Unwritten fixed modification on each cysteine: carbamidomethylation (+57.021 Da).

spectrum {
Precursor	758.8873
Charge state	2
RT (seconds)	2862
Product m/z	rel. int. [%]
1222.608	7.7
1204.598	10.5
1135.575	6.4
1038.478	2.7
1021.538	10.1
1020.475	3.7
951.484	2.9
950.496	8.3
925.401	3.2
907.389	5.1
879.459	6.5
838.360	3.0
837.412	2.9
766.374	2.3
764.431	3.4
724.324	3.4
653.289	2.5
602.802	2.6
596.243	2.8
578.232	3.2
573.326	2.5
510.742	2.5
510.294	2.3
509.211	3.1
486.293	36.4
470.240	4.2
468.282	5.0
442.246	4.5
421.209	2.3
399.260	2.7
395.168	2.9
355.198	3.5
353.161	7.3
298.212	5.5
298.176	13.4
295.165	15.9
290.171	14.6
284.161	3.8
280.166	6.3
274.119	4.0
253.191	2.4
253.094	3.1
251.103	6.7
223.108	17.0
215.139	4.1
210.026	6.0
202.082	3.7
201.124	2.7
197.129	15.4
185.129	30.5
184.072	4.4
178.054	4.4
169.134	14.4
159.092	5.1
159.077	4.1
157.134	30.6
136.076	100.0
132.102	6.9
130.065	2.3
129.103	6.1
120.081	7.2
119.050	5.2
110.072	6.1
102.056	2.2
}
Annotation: 136.076: Y immonium, 157.134: a2, 185.129: b2, 223.108: internal-SY-CO, 295.165: y2, 197.129: internal-LT-H2O, 1204.598: b12-H2O, 1021.538: b10, 950.496: b9, 1222.608: b12, 132.102: y1, 251.103: internal-SY, 879.459: b8, 1135.575: b11, 110.072: H immonium, 298.212: b3, 184.072: internal-NS-H2O, 215.139: internal-LT, 202.082: internal-NS, 764.431: b7, 253.094: internal-HD, 395.168: internal-HDAA, 399.260: b4, 602.802: b12-H2O^2, 510.294: b5-H2O, 102.056: E immonium
Best hit: ALLTEVHDAANSYL
Confidence in the match: secure
Close rivals: none found
Modifications: none | Elemental formula: C67H105N17O23 | Error: +2.1 ppm | Intensity explained: 60% | Cleavages seen: 10 of 13 | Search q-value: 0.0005 | Specificity: one end was not made by the enzyme

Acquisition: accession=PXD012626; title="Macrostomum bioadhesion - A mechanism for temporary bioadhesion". The sample comes from Macrostomum lignano. The sample: strain: DV1; material: tail tissue; extract: deglycosylated. The protease here was Lys-N. Tandem mass spectra were obtained on Q Exactive by means of HCD fragmentation.